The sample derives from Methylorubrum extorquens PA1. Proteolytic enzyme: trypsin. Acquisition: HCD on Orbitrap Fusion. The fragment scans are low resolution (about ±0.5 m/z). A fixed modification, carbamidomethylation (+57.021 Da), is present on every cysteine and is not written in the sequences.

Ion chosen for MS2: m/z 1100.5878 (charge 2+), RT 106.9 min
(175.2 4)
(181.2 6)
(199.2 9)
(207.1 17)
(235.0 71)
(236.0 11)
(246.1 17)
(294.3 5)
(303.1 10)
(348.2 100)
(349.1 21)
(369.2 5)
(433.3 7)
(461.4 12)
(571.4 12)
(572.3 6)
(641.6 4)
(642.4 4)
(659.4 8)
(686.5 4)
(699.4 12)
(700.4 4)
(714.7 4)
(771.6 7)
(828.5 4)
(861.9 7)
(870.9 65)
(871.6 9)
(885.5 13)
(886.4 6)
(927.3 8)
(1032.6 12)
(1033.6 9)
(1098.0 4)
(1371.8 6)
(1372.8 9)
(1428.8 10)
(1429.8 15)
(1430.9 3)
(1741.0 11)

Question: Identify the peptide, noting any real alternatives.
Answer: SFLIPTLGPELFGEGAPLDAR (confident)

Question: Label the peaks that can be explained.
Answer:
y1: 175.2
a2: 207.1
b2: 235.0
y2: 246.1
b3: 348.2
a4: 433.3
b4: 461.4
y5: 571.4
y5 isotope: 572.3
b6-H2O: 641.6
b6: 659.4
y13++: 686.5
y7: 699.4
y7 isotope: 700.4
y15++: 771.6
y8: 828.5
y17++: 870.9
y9: 885.5
y9 isotope: 886.4
y18++: 927.3
y10: 1032.6
y10 isotope: 1033.6
y13: 1371.8
b13: 1372.8
y14: 1428.8

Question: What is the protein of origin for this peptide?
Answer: Putative hydrolase (TK0001_1400, A0A1P8QPI9), residues 97 to 117; it is shared, with other genes numbering 1.

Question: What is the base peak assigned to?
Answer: m/z 348.2 represents b3, namely the first 3 residues (SFL), charge 1+.

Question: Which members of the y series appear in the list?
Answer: y1, y2, y5, y7, y8, y9, y10, y13, y14, y15, y17 and y18.

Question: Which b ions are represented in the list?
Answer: b2, b3, b4, b6 and b13.